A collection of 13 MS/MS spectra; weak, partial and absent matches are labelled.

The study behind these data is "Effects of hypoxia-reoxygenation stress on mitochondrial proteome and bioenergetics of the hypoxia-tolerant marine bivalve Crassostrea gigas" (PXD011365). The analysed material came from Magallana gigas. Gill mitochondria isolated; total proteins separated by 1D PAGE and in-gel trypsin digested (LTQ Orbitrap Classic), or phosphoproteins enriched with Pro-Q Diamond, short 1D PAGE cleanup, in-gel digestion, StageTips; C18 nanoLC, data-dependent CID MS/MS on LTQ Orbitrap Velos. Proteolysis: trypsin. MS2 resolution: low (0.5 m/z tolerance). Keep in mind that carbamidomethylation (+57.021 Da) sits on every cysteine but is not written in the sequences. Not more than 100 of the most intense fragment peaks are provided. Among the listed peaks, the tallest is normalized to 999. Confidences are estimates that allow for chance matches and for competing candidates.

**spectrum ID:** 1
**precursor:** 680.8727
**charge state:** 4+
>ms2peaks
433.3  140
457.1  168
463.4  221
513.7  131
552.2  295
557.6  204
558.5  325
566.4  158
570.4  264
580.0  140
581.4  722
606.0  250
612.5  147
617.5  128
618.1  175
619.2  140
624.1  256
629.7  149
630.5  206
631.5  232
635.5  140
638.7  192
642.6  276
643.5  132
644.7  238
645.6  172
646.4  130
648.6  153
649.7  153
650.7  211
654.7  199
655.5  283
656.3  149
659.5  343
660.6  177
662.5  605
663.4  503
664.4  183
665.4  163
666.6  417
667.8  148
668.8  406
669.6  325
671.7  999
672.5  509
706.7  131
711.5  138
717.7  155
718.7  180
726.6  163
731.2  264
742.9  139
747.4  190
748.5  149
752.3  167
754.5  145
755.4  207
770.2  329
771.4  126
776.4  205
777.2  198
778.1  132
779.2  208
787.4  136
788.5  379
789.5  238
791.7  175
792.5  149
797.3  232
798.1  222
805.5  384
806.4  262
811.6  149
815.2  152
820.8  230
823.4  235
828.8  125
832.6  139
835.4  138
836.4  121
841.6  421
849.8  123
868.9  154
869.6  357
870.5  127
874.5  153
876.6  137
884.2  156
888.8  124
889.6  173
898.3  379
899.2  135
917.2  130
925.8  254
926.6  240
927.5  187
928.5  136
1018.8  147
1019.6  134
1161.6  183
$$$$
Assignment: RGDQILSVNGKDLLLATHEEAAGALK at M+1
Certainty: high
Other possibilities: RGDQILSVN[Deamidated]GKDLLLATHEEAAGALK [very low]
Residues the ladder does not order: R1-I5, L6-L13, L14-T17, E20-K26
Fragment ions (top candidate): 570.4 (b5) | 659.5 (y7) | 660.6 (y7 isotope) | 662.5 (y13++) | 788.5 (y8) | 789.5 (y8 isotope) | 898.3 (b17++)

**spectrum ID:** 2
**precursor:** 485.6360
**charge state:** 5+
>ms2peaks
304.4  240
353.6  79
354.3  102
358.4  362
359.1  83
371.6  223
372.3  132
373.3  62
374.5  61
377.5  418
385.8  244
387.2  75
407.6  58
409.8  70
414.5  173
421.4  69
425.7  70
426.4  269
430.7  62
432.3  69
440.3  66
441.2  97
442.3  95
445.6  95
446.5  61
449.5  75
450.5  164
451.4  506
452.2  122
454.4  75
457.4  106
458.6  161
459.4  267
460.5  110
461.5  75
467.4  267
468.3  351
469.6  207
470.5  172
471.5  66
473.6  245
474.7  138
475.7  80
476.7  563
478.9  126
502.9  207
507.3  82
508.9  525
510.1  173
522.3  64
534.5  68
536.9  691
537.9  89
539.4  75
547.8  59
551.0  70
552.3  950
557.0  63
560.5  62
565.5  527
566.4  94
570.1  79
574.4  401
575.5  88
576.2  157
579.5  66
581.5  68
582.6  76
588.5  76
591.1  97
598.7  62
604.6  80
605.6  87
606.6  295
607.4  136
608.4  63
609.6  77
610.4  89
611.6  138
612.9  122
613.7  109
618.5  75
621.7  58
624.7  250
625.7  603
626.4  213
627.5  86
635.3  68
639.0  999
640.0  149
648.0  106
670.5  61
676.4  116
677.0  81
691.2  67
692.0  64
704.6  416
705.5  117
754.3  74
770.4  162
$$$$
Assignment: LHGDSPYFVMFGPDICGPGTKK at M+1
Certainty: high
Residues the ladder does not order: L1-Y7, P13-K22
Fragment ions: 377.5 (y11+++) | 385.8 (b7++) | 459.4 (b8++) | 508.9 (b9++) | 536.9 (y10++) | 552.3 (y15+++) | 565.5 (y11++) | 574.4 (b10++) | 648.0 (b11++) | 676.4 (b12++) | 704.6 (y13++) | 770.4 (b7)

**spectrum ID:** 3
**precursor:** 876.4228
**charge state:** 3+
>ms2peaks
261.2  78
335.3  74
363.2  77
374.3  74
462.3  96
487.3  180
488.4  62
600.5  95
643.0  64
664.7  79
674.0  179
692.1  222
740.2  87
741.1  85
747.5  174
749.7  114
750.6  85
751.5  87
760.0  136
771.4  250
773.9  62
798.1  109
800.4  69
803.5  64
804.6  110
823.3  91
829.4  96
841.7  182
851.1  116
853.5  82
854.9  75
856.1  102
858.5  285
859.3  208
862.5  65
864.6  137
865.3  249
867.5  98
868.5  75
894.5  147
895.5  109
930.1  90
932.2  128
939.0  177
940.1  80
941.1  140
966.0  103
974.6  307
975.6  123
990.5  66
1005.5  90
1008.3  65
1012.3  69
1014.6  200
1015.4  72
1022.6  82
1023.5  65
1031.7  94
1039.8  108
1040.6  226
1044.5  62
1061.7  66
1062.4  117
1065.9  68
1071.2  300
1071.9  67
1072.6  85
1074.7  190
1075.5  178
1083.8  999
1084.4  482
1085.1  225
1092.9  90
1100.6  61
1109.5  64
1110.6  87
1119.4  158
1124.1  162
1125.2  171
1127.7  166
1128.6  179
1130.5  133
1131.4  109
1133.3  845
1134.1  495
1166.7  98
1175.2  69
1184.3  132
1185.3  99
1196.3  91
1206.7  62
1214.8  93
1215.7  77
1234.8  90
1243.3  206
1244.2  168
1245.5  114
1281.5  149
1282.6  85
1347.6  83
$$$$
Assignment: AAGYVSMANHGADTN[Deamidated]GSQFFILLNK
Certainty: high
Residues the ladder does not order: S6-M7, H10-A12, N24-K25
Fragment ions: 261.2 (y2) | 363.2 (b4) | 374.3 (y3) | 462.3 (b5) | 487.3 (y4) | 488.4 (y4 isotope) | 600.5 (y5) | 674.0 (b14++) | 692.1 (y12++) | 747.5 (y6) | 760.0 (b16++) | 803.5 (b17++) | 858.5 (b18-H2O++) | 865.3 (b9) | 867.5 (b18++) | 894.5 (y7) | 895.5 (y7 isotope) | 939.0 (y17++) | 941.1 (b19++) | 974.6 (y18++) | 1005.5 (y8-NH3 or b20-H2O++) | 1014.6 (b20++) | 1022.6 (y8) | 1023.5 (y8 isotope) | 1071.2 (b21++) | 1083.8 (y20++) | 1109.5 (y9) | 1127.7 (b22++) | 1130.5 (b12) | 1131.4 (b12 isotope) | 1133.3 (y21++) | 1166.7 (y10) | 1175.2 (b23-H2O++) | 1184.3 (b23++) | 1214.8 (y22++) | 1243.3 (y23++) | 1245.5 (b13) | 1281.5 (y11) | 1282.6 (y11 isotope)

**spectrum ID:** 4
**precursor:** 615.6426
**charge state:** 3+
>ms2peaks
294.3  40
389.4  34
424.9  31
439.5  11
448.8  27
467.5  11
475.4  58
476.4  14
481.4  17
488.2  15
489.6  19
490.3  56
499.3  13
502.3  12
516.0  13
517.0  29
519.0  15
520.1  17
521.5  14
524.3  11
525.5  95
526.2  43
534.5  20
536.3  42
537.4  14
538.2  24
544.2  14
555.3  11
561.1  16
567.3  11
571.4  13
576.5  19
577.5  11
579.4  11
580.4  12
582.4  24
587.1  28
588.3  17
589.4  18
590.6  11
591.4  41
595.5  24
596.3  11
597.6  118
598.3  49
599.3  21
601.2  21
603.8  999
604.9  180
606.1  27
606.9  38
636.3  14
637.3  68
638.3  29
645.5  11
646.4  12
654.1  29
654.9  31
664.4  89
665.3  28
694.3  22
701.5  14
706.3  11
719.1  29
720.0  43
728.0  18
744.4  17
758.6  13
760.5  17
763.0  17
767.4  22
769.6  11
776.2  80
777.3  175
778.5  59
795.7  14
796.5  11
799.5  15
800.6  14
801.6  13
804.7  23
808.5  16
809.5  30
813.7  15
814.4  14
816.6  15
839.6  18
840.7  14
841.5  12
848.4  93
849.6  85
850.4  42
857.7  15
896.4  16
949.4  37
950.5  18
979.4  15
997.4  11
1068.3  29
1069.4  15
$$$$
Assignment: MSATFVGN[Deamidated]STAIQELFK
Certainty: very high
Residues the ladder does not order: M1-F5, E14-L15, F16-K17
Fragment ions: 294.3 (y2) | 448.8 (b9++) | 475.4 (y8++) | 525.5 (b11-H2O++) | 536.3 (y4) | 537.4 (y4 isotope) | 538.2 (b5) | 591.4 (b12++) | 637.3 (b6) | 638.3 (b6 isotope) | 664.4 (y5) | 665.3 (y5 isotope) | 694.3 (b7) | 777.3 (y6) | 809.5 (b8) | 848.4 (y7) | 949.4 (y8) | 950.5 (y8 isotope) | 1068.3 (b11) | 1069.4 (b11 isotope)

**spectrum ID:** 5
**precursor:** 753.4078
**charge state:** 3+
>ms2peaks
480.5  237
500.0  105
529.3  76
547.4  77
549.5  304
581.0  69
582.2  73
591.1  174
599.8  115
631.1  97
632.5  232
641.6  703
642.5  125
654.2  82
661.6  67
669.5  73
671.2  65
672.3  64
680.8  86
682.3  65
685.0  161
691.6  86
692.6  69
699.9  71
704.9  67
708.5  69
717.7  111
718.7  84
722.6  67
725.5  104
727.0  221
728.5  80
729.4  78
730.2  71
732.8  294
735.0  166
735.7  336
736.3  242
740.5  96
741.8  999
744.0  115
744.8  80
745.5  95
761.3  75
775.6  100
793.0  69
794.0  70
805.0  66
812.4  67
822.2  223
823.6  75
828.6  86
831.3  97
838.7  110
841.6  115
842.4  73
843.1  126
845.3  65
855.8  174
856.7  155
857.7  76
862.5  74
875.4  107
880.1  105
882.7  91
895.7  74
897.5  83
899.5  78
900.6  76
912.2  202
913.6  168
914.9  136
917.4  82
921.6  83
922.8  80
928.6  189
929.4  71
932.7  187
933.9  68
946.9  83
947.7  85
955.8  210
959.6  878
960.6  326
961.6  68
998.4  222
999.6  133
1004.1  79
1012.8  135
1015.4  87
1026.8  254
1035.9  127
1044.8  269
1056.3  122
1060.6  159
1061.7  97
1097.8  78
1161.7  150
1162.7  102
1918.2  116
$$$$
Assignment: GIGN[Deamidated]GFPLAAVVTTPEIALSMAK
Certainty: moderate
Fragment ions: 480.5 (y9++) | 500.0 (b11++) | 529.3 (b6-H2O) | 547.4 (b6) | 549.5 (b12++ or y5) | 591.1 (b13-H2O++) | 599.8 (b13++) | 631.1 (y12++) | 641.6 (b14-H2O++) | 680.8 (y13++) | 740.5 (b8-NH3) | 828.6 (b9) | 855.8 (b18++) | 862.5 (y8) | 899.5 (b10) | 912.2 (b19++) | 955.8 (b20++) | 959.6 (y9) | 960.6 (y9 isotope) | 998.4 (b11) | 1044.8 (y21++) | 1060.6 (y10) | 1061.7 (y10 isotope) | 1097.8 (b12) | 1161.7 (y11) | 1162.7 (y11 isotope)

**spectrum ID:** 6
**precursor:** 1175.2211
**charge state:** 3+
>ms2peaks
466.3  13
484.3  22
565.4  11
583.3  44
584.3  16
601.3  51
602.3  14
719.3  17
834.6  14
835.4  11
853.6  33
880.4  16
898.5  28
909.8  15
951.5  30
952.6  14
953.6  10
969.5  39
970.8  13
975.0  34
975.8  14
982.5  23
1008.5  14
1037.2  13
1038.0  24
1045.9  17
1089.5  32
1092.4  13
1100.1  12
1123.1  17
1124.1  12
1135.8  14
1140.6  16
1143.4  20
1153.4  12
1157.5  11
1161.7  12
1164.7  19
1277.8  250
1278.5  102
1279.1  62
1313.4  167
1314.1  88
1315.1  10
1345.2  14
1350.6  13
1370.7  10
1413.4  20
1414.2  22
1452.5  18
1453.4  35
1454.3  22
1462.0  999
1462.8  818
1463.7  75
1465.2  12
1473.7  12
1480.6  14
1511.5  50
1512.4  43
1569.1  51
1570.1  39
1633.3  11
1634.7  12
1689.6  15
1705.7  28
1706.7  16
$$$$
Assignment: GTVEDVPSLAPLPGVQKEPEEEEEEDELNESK at M+1
Certainty: high
Residues the ladder does not order: G1-V3, S8-L9, P11-E18, P19-K32
Fragment ions: 484.3 (b5-H2O) | 583.3 (b6-H2O) | 584.3 (b6-H2O isotope) | 601.3 (b6) | 602.3 (b6 isotope) | 853.6 (y14++) | 898.5 (b9) | 951.5 (b10-H2O) | 952.6 (b10-H2O isotope) | 969.5 (b10) | 975.0 (y26+++) | 1089.5 (y29+++) | 1277.8 (y22++) | 1313.4 (y23++) | 1413.4 (y25++) | 1462.0 (y26++) | 1511.5 (y27++) | 1569.1 (y28++) | 1705.7 (y14) | 1706.7 (y14 isotope)

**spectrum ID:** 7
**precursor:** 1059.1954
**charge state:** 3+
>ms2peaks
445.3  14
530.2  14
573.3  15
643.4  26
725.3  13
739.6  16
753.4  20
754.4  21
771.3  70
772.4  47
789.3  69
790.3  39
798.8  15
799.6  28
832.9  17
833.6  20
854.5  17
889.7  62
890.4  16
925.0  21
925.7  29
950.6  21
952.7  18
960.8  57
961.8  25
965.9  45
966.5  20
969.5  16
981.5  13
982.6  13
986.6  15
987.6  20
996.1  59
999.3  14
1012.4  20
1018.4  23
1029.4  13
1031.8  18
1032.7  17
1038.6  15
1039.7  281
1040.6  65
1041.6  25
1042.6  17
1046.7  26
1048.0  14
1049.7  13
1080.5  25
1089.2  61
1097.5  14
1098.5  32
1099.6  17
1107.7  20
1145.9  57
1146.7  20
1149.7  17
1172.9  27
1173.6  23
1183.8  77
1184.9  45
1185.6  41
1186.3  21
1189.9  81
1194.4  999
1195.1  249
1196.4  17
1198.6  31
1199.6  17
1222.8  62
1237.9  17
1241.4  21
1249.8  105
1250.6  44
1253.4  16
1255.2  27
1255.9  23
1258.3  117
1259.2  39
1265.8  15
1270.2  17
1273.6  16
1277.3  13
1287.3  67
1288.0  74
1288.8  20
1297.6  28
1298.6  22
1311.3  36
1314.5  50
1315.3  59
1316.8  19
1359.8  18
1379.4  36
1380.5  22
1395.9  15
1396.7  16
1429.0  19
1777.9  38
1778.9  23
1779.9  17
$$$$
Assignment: TDN[Deamidated]SELQPLVSAAAPAAAAVVTQDDHGSPTIK
Certainty: high
Other possibilities: TDNSELQ[Deamidated]PLVSAAAPAAAAVVTQDDHGSPTIK [very low]
Residues the ladder does not order: T1-S4, E5-L6, P8-L9, P15-V20, T22-K32
Fragment ions (top candidate): 771.3 (b7-H2O) | 789.3 (b7) | 790.3 (b7 isotope) | 889.7 (y18++) | 925.0 (y19++) | 960.8 (y20++) | 996.1 (y21++) | 1039.7 (y22++) | 1089.2 (y23++) | 1098.5 (b10) | 1099.6 (b10 isotope) | 1185.6 (b11) | 1194.4 (y25++) | 1198.6 (y11) | 1199.6 (y11 isotope) | 1258.3 (y26++) | 1297.6 (y12) | 1298.6 (y12 isotope) | 1379.4 (y28++) | 1777.9 (y18) | 1778.9 (y18 isotope)

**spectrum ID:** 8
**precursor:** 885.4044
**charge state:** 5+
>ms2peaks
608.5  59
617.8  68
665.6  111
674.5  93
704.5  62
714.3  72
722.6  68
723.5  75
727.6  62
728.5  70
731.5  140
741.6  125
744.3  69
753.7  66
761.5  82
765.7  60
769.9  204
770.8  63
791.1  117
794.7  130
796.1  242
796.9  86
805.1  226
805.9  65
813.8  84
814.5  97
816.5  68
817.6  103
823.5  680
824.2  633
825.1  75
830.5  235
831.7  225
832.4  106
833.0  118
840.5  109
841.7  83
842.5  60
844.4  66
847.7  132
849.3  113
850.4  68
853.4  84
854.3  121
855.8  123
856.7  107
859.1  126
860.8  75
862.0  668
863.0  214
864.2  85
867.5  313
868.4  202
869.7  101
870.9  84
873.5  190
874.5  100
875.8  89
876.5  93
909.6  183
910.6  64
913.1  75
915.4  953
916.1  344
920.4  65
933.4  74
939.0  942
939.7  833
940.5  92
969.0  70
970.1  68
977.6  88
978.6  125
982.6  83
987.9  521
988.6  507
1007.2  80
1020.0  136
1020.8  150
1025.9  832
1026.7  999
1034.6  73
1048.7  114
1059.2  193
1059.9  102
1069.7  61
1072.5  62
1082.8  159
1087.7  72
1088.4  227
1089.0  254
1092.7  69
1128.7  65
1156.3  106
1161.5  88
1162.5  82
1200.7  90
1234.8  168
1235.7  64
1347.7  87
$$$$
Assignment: IRGASQDNDGFSVNFACDPDNENCAFHFNPRPNEGVVVR at M+1
Certainty: moderate
Fragment ions: 674.5 (b13++) | 728.5 (b7) | 731.5 (b14++) | 805.1 (b15++) | 823.5 (y21+++) | 840.5 (b16++) | 862.0 (y22+++) | 869.7 (y8) | 915.4 (y23+++) | 939.0 (y24+++) | 987.9 (y25+++) | 1026.7 (b19++) | 1128.7 (y19++) | 1161.5 (b11) | 1162.5 (b11 isotope) | 1234.8 (y21++) | 1347.7 (b13)

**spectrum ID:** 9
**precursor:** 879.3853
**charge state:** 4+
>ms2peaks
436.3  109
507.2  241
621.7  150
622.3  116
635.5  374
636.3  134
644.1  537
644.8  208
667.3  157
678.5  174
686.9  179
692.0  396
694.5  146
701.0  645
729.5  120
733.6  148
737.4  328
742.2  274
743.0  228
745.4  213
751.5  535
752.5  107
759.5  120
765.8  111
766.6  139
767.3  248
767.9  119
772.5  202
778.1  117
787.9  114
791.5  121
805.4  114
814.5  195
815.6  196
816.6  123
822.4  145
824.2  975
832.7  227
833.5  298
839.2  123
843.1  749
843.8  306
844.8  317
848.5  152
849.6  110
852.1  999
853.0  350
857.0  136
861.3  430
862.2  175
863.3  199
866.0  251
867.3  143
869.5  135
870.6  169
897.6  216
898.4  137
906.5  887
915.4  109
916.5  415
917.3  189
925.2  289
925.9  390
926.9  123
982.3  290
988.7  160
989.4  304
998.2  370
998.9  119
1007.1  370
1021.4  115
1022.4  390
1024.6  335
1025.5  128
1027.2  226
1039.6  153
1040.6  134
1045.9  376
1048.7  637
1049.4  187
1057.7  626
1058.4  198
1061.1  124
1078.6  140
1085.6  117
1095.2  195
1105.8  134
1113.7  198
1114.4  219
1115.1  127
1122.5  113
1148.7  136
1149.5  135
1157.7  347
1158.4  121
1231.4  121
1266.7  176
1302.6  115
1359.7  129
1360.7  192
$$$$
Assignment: QTFSGHESDINAITYFPN[Deamidated]GYAFATGSDDATCR
Certainty: high
Other possibilities: QTFSGHESDINAITYFPNGYAFATGSDDATCR at M+1 [very low]
Residues the ladder does not order: Q1-D9, I10-I13, P17-Y20, A21-A23, T24-G25, T30-R32
Fragment ions (top candidate): 436.3 (y3) | 507.2 (y4) | 622.3 (y5) | 701.0 (b13++) | 737.4 (y6) | 751.5 (b14++) | 824.2 (y7) | 852.1 (y16++) | 863.3 (y8-H2O) | 906.5 (b16++) | 925.9 (y17++) | 982.3 (y9) | 989.4 (b9) | 1007.1 (y18++) | 1057.7 (y19++) | 1122.5 (b20++)

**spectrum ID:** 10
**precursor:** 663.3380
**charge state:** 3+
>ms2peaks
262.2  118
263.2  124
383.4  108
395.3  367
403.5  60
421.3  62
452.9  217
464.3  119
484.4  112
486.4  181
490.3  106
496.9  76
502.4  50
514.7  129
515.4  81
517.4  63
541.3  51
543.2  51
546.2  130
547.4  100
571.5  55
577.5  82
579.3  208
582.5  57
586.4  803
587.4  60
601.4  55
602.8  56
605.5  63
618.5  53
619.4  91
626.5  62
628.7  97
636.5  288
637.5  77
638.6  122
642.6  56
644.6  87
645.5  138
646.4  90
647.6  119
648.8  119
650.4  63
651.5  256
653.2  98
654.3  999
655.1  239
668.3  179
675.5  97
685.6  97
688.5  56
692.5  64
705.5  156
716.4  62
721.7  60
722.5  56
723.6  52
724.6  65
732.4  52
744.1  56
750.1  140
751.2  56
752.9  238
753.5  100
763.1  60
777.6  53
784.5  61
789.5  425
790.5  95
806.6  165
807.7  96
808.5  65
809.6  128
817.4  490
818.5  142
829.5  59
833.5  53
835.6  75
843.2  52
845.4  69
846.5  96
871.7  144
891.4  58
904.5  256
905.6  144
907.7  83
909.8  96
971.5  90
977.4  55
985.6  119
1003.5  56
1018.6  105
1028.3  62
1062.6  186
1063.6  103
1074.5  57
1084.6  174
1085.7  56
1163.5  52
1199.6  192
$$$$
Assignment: GIAELGIYPAVDPLDSN[Deamidated]SR
Certainty: high
Residues the ladder does not order: G1-I2, A3-E4
Fragment ions: 262.2 (y2) | 395.3 (y7++) | 452.9 (y8++) | 464.3 (y4) | 484.4 (b10-H2O++ or b5) | 502.4 (y9++) | 541.3 (b6) | 579.3 (y5) | 586.4 (y11++) | 654.3 (b7) | 668.3 (y12++) | 692.5 (y6) | 705.5 (b14++) | 724.6 (y13++) | 752.9 (y14++) | 763.1 (b15++) | 789.5 (y7) | 790.5 (y7 isotope) | 806.6 (b16++) | 809.6 (y15++) | 817.4 (b8) | 818.5 (b8 isotope) | 904.5 (y8) | 905.6 (y8 isotope) | 907.7 (b18++) | 909.8 (y17++) | 985.6 (b10) | 1003.5 (y9) | 1074.5 (y10) | 1084.6 (b11) | 1085.7 (b11 isotope) | 1199.6 (b12)

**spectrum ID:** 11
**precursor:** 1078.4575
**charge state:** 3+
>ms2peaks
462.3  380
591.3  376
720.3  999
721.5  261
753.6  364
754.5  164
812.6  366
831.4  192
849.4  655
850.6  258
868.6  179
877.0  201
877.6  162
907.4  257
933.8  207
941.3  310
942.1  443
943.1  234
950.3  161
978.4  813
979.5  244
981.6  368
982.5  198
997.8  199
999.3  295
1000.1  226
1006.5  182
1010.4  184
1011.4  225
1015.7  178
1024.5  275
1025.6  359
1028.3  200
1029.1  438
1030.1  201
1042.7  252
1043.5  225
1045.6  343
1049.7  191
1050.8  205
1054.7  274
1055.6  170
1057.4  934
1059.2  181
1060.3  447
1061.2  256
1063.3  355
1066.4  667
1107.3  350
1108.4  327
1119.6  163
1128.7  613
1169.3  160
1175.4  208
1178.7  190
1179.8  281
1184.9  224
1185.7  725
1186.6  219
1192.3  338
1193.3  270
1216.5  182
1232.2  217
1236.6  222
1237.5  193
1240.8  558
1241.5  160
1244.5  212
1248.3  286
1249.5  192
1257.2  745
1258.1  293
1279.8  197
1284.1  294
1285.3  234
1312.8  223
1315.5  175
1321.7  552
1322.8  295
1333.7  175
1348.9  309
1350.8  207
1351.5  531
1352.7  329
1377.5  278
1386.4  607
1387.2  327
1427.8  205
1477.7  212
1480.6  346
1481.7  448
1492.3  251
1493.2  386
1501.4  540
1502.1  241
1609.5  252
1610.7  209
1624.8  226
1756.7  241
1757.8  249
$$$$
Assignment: ISAGTHVSPMGFYQFEEDEEEEEETEGR at M+1
Certainty: very high
Residues the ladder does not order: I1-H6, P9-M10, G11-F12, Y13-Q14, T25-E26, G27-R28
Fragment ions: 462.3 (y4) | 591.3 (y5) | 720.3 (y6) | 721.5 (y6 isotope) | 753.6 (b8) | 754.5 (b8 isotope) | 812.6 (b15++) | 831.4 (y7-H2O) | 849.4 (y7) | 877.0 (b16++) | 941.3 (b17++) | 978.4 (y8) | 979.5 (y8 isotope) | 981.6 (b10) | 982.5 (b10 isotope) | 999.3 (b18++) | 1024.5 (y16++) | 1054.7 (b19-H2O++) | 1185.7 (b12) | 1186.6 (b12 isotope) | 1192.3 (y19++ or b21++) | 1236.6 (y10) | 1237.5 (y10 isotope) | 1240.8 (y20++) | 1248.3 (b22-H2O++) | 1257.2 (b22++) | 1284.1 (y21++) | 1312.8 (b23-H2O++) | 1321.7 (b23++) | 1333.7 (y22++) | 1351.5 (y11) | 1352.7 (y11 isotope) | 1386.4 (b24++) | 1427.8 (b25-H2O++) | 1480.6 (y12) | 1492.3 (b26-H2O++) | 1501.4 (b26++) | 1609.5 (y13) | 1610.7 (y13 isotope) | 1756.7 (y14) | 1757.8 (y14 isotope)

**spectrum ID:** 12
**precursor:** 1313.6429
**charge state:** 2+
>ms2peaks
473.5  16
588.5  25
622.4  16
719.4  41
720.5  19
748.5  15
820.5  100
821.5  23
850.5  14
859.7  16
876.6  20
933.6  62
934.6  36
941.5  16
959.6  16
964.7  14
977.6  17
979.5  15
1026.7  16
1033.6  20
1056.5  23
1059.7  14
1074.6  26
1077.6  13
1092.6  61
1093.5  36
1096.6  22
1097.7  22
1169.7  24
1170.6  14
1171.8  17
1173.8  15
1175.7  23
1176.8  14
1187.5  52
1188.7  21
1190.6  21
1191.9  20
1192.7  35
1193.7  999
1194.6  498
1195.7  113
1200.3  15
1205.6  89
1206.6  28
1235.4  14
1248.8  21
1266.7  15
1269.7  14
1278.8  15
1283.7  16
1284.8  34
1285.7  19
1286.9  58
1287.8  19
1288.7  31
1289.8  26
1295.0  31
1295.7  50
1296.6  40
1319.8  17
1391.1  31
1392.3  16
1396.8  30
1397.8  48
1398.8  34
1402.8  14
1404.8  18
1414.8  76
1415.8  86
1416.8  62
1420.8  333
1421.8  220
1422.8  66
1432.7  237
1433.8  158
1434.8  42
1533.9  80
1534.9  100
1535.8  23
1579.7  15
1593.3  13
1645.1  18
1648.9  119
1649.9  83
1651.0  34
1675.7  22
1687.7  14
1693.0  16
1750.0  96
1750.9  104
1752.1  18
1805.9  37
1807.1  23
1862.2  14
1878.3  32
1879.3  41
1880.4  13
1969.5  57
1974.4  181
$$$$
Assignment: IELSSSMQTDINLPYLTMDATGPK at M+1
Certainty: very high
Residues the ladder does not order: I1-Q8, N12-L13, D19-K24
Fragment ions: 588.5 (y6) | 719.4 (y7) | 820.5 (y8) | 821.5 (y8 isotope) | 876.6 (b8) | 933.6 (y9) | 934.6 (y9 isotope) | 1074.6 (b10-H2O) | 1092.6 (b10) | 1093.5 (b10 isotope) | 1096.6 (y10) | 1175.7 (y11-H2O) | 1176.8 (y11-H2O isotope) | 1187.5 (b11-H2O) | 1193.7 (y11) | 1194.6 (y11 isotope) | 1205.6 (b11) | 1206.6 (b11 isotope) | 1288.7 (y12-H2O) | 1414.8 (b13-H2O) | 1415.8 (b13-NH3) | 1416.8 (b13-NH3 isotope) | 1420.8 (y13) | 1421.8 (y13 isotope) | 1432.7 (b13) | 1433.8 (b13 isotope) | 1533.9 (y14) | 1648.9 (y15) | 1649.9 (y15 isotope) | 1750.0 (y16) | 1750.9 (y16 isotope) | 1805.9 (b16)

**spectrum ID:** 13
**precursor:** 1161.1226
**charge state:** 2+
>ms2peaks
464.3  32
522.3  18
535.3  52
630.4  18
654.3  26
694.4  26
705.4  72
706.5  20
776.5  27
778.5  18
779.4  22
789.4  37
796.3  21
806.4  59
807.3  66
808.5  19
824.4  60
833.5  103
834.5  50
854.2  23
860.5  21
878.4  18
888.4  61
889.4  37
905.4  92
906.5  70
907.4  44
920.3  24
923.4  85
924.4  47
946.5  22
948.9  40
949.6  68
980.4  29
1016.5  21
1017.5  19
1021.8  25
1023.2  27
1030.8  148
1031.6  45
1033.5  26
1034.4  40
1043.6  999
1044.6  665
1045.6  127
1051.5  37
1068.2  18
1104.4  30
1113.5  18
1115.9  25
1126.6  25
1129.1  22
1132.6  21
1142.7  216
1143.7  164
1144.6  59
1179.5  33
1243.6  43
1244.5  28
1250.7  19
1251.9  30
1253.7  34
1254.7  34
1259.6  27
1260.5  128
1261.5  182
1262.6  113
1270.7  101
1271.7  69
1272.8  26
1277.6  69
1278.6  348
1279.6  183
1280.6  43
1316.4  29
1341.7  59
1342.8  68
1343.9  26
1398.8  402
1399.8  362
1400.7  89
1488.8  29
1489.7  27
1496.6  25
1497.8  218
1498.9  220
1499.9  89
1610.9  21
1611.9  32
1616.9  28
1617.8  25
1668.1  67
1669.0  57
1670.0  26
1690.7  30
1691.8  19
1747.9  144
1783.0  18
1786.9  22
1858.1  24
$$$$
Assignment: NFYGGN[Deamidated]GIVGAQVPLGAGIAFGLK
Certainty: high
Residues the ladder does not order: N1-F2, Y3-N6, G18-I19, F21-K24
Fragment ions: 464.3 (y4) | 522.3 (b5-NH3) | 535.3 (y5) | 630.4 (y6-H2O) | 654.3 (b6) | 705.4 (y7) | 706.5 (y7 isotope) | 776.5 (y8) | 796.3 (a8) | 806.4 (b8-H2O) | 807.3 (b8-NH3) | 808.5 (b8-NH3 isotope) | 824.4 (b8) | 833.5 (y9) | 905.4 (b9-H2O) | 923.4 (b9) | 924.4 (b9 isotope) | 946.5 (y10) | 980.4 (b10) | 1030.8 (y22++) | 1033.5 (b11-H2O) | 1034.4 (b11-NH3) | 1043.6 (y11) | 1044.6 (y11 isotope) | 1051.5 (b11) | 1142.7 (y12) | 1143.7 (y12 isotope) | 1179.5 (b12) | 1253.7 (y13-NH3) | 1260.5 (b13-H2O) | 1261.5 (b13-NH3) | 1262.6 (b13-NH3 isotope) | 1270.7 (y13) | 1271.7 (y13 isotope) | 1278.6 (b13) | 1279.6 (b13 isotope) | 1341.7 (y14) | 1398.8 (y15) | 1399.8 (y15 isotope) | 1488.8 (b15) | 1489.7 (b15 isotope) | 1497.8 (y16) | 1498.9 (y16 isotope) | 1610.9 (y17) | 1616.9 (b17) | 1617.8 (b17 isotope) | 1786.9 (b19)